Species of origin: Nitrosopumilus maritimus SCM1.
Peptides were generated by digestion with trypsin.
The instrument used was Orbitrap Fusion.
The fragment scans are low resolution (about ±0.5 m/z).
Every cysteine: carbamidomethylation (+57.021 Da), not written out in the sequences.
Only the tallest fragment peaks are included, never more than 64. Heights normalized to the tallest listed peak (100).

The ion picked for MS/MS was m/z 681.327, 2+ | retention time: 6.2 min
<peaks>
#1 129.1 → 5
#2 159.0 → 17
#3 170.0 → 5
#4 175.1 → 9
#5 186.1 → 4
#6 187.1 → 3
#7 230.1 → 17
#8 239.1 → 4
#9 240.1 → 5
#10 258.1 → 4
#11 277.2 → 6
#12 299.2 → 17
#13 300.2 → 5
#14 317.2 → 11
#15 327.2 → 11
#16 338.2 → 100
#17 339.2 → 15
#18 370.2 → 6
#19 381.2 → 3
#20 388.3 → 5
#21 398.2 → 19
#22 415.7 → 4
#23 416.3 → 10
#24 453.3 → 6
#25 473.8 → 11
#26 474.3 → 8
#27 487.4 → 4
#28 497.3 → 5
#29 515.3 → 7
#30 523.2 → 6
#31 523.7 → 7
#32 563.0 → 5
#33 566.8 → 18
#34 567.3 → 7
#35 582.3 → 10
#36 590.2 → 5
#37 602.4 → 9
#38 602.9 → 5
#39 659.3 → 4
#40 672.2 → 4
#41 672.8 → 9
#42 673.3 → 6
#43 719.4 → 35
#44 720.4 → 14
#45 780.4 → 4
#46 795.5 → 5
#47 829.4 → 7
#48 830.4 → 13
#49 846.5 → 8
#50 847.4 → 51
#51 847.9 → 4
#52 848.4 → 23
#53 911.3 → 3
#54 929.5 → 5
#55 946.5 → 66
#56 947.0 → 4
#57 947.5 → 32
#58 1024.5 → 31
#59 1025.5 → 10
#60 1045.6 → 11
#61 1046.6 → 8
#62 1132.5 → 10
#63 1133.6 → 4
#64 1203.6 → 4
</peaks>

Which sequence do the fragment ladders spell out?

The precursor at m/z 681.327, charge 2+, has a neutral mass of 1360.639 Da.

Starting from water plus a proton (19.018), the y series reads from the C-terminus:
y1 175.1: +156.1 = R
y2 338.2: +163.1 = Y
y3 453.3: +115.1 = D
y4 582.3: +129.0 = E
y5 719.4: +137.1 = H
y6 847.4: +128.0 = K/Q
y7 946.5: +99.1 = V
y8 1045.6: +99.1 = V
y9 1132.5: +86.9 = S
y10 1203.6: +71.1 = A
MH+ exceeds the last y ion by 158.0, corresponding to a gap that may be A + S, or G + T (this step gives no order)

b series, read from the N-terminus, beginning at a proton (1.007):
b2 159.0: +158.0 = a gap that may be A + S, or G + T (this step gives no order)
b3 230.1: +71.1 = A
b4 317.2: +87.1 = S
b5 416.3: +99.1 = V
b6 515.3: +99.0 = V
b8 780.4: +265.1 = a gap that may be H + K/Q (this step gives no order)
b10 1024.5: +244.1 = a gap that may be D + E, or F + P, or L/I + M, or M(+15.99) + P (this step gives no order)
From the last b ion to the whole peptide (MH+, less water): 319.1 = a gap that may be R + Y (this step gives no order)

Partial sequence: {158.0}ASVV(K/Q)HEDYR.

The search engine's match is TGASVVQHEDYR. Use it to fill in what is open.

- TG: calculated 158.069, observed 158.0
The whole peptide comes to 1360.637 Da, against 1360.639 measured.

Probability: 99%
Peak annotations: 175.1 is y1, 338.2 is y2, 453.3 is y3, 582.3 is y4, 719.4 is y5, 847.4 is y6, 946.5 is y7, 473.8 is y7++, 1045.6 is y8, 523.2 is y8++, 1132.5 is y9, 566.8 is y9++, 1203.6 is y10, 602.4 is y10++, 159.0 is b2, 230.1 is b3, 317.2 is b4, 416.3 is b5, 515.3 is b6, 780.4 is b8, 1024.5 is b10, 829.4 is y6-H2O, 830.4 is y6-NH3, 929.5 is y7-NH3, 299.2 is b4-H2O, 398.2 is b5-H2O, 497.3 is b6-H2O, 388.3 is a5, 487.4 is a6, 720.4 is y5 13C, 1025.5 is b10 13C, 1046.6 is y8 13C, 1133.6 is y9 13C